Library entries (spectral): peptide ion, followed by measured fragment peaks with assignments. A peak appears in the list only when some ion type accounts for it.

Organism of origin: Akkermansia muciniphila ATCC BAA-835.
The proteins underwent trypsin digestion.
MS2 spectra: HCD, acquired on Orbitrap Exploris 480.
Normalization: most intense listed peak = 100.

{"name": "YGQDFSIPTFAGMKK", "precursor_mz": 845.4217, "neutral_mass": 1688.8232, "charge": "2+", "peaks": {"101.071": [10, "imm Q"], "120.081": [9, "imm F"], "129.102": [35, "y1-H2O"], "136.076": [18, "imm Y"], "221.091": [4, "b2"], "301.114": [7, "internal-GQD"], "349.150": [9, "b3"], "463.270": [9, "y4"], "464.176": [14, "b4"], "534.306": [7, "y5"], "681.383": [5, "y6"], "763.892": [4, "y14^2"], "836.913": [7, "precursor-NH3^2"], "861.471": [5, "y8-H2O"], "879.477": [100, "y8"], "992.563": [15, "y9"], "1079.593": [35, "y10"], "1226.657": [17, "y11"], "1341.685": [16, "y12"]}}
Est. probability: 0.99